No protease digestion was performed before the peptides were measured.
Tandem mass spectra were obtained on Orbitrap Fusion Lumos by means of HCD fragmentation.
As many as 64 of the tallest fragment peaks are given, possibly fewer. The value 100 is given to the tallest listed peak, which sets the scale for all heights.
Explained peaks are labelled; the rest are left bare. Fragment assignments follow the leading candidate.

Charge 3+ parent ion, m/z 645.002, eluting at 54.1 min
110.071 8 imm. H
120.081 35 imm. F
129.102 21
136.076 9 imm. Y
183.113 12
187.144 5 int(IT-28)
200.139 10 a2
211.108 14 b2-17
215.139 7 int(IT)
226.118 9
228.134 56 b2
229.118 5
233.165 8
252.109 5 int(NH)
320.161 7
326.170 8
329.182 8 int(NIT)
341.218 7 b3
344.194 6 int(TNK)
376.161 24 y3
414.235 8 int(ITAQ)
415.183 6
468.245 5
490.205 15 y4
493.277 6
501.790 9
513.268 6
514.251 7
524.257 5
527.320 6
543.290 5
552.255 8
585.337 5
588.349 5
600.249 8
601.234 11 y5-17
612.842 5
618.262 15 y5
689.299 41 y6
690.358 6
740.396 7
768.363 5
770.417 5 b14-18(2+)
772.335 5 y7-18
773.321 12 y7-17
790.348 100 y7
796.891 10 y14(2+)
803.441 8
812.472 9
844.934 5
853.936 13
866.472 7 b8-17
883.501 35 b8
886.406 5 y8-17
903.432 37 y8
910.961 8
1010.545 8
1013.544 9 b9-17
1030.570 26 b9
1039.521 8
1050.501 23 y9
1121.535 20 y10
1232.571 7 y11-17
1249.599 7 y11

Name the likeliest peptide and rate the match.
LNITNKQAFITAQNHGY [almost certain]

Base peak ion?
Ion y7 is the peak at m/z 790.348: the last 7 residues (TAQNHGY), charge 1+.